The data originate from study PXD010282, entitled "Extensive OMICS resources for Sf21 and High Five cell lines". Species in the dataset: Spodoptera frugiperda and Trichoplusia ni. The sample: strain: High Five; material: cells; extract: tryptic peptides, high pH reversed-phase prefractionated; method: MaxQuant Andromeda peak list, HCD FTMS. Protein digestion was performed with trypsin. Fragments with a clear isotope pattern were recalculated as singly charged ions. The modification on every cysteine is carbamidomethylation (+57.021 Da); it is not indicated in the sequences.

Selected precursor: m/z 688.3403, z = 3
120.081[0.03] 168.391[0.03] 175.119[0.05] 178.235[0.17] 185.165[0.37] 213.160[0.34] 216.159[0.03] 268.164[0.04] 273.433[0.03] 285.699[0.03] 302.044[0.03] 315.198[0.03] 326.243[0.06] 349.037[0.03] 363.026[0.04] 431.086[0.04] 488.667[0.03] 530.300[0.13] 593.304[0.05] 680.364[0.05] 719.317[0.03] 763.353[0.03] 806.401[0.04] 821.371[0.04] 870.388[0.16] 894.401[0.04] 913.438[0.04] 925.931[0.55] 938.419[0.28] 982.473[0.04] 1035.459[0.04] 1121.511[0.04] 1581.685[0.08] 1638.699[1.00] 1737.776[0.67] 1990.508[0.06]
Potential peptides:
1. VLLVGGAERDN(deam)TEDAEFAR (85%)
Chemical formula: C87H139N25O33
Calculated mass: 2061.9967 Da
Mass error: +1.1 ppm
Matched intensity: 74%
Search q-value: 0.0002
Species: Trichoplusia ni
Precursor neutral mass: 2061.999 Da
Residues whose order the peaks leave open: G6-N11, T12-D14, A15-A18
Peak labels: 120.081 is imm(F), 175.119 is y1, 185.165 is a2, 213.160 is b2, 326.243 is b3, 593.304 is y5, 925.931 is y17(2+), 938.419 is y8, 982.473 is y18(2+), 1581.685 is y14, 1638.699 is y15, 1737.776 is y16